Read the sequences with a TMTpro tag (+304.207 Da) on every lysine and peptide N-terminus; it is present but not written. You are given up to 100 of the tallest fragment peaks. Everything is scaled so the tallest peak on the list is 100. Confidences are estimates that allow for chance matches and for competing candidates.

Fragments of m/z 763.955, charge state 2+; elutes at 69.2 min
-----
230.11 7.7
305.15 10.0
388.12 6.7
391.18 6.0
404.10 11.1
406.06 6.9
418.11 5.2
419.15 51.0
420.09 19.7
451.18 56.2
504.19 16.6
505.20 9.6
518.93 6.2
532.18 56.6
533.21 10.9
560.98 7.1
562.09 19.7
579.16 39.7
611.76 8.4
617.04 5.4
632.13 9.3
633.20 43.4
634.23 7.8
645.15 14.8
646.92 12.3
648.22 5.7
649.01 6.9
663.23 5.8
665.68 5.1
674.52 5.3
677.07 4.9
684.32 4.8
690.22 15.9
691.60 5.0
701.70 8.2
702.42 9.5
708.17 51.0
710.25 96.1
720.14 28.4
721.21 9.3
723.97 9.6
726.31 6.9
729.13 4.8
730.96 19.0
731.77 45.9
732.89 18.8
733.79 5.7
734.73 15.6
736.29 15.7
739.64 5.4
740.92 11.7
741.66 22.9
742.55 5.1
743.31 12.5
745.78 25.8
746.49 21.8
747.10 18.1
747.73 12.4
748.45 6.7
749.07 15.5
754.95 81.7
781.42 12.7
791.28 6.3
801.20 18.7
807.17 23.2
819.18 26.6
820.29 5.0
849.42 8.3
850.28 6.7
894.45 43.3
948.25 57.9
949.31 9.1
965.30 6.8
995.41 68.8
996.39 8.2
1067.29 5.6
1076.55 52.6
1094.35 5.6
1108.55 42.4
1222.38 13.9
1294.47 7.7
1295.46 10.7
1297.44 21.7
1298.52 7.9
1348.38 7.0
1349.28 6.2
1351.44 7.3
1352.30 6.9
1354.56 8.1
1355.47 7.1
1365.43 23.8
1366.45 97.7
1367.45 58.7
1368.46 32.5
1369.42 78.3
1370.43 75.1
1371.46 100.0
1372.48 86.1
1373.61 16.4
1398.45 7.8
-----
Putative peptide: NITSVEQK, 99%
PTMs: only the fixed ones
Theoretical neutral mass: 1525.8961 Da
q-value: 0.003
Precursor neutral mass: 1525.895 Da
Cleavage: one end was not made by the enzyme
Residues whose order the peaks leave open: none
What each peak is:
754.95  precursor-H2O++
995.41  y6
948.25  b6
532.18  b2
451.18  y1
1076.55  b7
419.15  b1
708.17  y3
633.20  b3
894.45  y5
1108.55  y7
579.16  y2
720.14  b4
819.18  b5
807.17  y4
420.09  b1 M+1
801.20  b5-H2O
504.19  a2
690.22  y3-H2O
404.10  y4++
533.21  b2 M+1
721.21  b4 M+1
949.31  b6 M+1
996.39  y6 M+1
634.23  b3 M+1
791.28  a5
391.18  a1
820.29  b5 M+1

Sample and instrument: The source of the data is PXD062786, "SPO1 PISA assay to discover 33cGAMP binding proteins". Taxonomy: Bacillus phage SPO1. Digestion enzyme: trypsin. These are CID spectra acquired on Orbitrap Eclipse. Fragment m/z values are accurate only to about 0.5.